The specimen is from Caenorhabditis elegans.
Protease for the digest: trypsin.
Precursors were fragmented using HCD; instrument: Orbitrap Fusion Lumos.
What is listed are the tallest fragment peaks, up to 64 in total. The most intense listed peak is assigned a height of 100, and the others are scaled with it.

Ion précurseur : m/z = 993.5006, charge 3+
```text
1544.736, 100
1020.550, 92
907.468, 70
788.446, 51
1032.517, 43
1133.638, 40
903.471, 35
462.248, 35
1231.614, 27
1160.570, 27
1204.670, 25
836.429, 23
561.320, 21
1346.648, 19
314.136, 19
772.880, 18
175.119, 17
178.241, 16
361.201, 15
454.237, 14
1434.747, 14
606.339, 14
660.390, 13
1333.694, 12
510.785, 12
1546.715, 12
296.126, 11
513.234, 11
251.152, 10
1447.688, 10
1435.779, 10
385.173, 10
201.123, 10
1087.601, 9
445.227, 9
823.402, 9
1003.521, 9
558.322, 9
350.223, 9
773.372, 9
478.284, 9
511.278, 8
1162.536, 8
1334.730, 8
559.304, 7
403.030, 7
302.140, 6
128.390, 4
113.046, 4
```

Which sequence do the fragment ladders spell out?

The precursor m/z of 993.5006 at charge 3+ translates to a neutral mass of 2977.480 Da.

y series, reading in from the C-terminus, initial value water plus a proton (19.018):
y1 175.119: +156.101 = R
y2 361.201: +186.082 = W
y3 462.248: +101.047 = T
y4 561.320: +99.072 = V
y5 660.390: +99.070 = V
y ion 788.446: +128.056 = a gap that may be Q, or A + G (this step gives no order)
y ion 903.471: +115.025 = D
y ion 1032.517: +129.046 = E
y ion 1160.570: +128.053 = Q
y ion 1231.614: +71.044 = A
y ion 1346.648: +115.034 = D
y ion 1447.688: +101.040 = T
y ion 1544.736: +97.048 = P
Last y ion to whole peptide (MH+): 1433.75 = a gap, left open

b series, N-terminal end first, starting from the mass of a proton (1.007):
b2 251.152: +250.145 = a gap that may be H + L/I (this step gives no order)
b3 350.223: +99.071 = V
b4 478.284: +128.061 = Q
b5 606.339: +128.055 = Q
b7 836.429: +230.090 = a gap that may be E + T, or M + V (this step gives no order)
b8 907.468: +71.039 = A
b9 1020.550: +113.082 = L/I
b10 1133.638: +113.088 = L/I
b11 1204.670: +71.032 = A
b12 1333.694: +129.024 = E
b13 1434.747: +101.053 = T

Combined: [gap 250.145]VQQ[gap 230.090]ALLAETPTDAQED[gap 128.056]VVTWR. These steps give only the mass of each gap. I and L are not distinguished.

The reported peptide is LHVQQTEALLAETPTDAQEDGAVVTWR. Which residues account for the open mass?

The gap of 250.145 is LH, calculated 250.143.
The gap of 230.090 is TE, calculated 230.090.
The gap of 128.056 is GA, calculated 128.059.
The peptide's calculated mass is 2977.478 Da.

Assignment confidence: secure, 99%
Peaks accounted for:
* 1544.74 = y(14)
* 1020.55 = b(9)
* 907.47 = b(8)
* 788.45 = y(7)
* 1032.52 = y(9)
* 1133.64 = b(10)
* 903.47 = y(8)
* 462.25 = y(3)
* 1231.61 = y(11)
* 1160.57 = y(10)
* 1204.67 = b(11)
* 836.43 = b(7)
* 561.32 = y(4)
* 1346.65 = y(12)
* 314.14 = int(PTD)
* 772.88 = y(14)²⁺
* 175.12 = y(1)
* 361.20 = y(2)
* 454.24 = b(8)²⁺
* 1434.75 = b(13)
* 606.34 = b(5)
* 660.39 = y(5)
* 1333.69 = b(12)
* 510.79 = b(9)²⁺
* 296.13 = int(PTD-H2O)
* 513.23 = int(PTDAQ)
* 251.15 = b(2)
* 1447.69 = y(13)
* 385.17 = int(PTDA)
* 201.12 = int(VT)
* 445.23 = y(3)-NH3
* 823.40 = y(15)²⁺
* 1003.52 = b(9)-NH3
* 558.32 = b(10)-H2O²⁺
* 350.22 = b(3)
* 478.28 = b(4)